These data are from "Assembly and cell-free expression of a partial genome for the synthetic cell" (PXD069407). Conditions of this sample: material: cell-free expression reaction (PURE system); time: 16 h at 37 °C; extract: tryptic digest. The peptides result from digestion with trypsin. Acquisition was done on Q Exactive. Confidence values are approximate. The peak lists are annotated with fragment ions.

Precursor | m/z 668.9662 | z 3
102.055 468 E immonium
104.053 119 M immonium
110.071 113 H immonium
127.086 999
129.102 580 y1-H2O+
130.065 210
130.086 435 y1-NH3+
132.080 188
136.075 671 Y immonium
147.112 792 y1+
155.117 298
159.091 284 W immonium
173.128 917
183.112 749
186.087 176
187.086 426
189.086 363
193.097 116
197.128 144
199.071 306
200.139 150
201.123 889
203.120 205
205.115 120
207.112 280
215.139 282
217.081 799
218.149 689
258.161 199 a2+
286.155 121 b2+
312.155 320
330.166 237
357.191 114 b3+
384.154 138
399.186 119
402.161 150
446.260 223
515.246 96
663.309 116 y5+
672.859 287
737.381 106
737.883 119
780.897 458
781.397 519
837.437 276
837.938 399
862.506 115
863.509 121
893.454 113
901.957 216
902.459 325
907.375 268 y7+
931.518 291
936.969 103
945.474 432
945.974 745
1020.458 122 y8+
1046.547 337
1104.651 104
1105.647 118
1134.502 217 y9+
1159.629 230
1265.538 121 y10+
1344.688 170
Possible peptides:
1) VWAYGYMNIEDHSEYK (confidence 0.99)
Theoretical neutral mass: 2003.8724 Da
Precursor error: +2.2 ppm
Share of listed intensity explained: 24%
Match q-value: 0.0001
Observed mass: 2003.877 Da
Stretches of unproven order: V1-W2, Y4-Y6, E10-D11, H12-Y15
Another precursor seems to contribute: ISELSEGQIDTLRDEVAK (3+), giving b2+ 201.123, y2+ 218.149, b3+ 330.166, y4+ 446.260, y8+ 931.518, y9+ 1046.547, y10+ 1159.629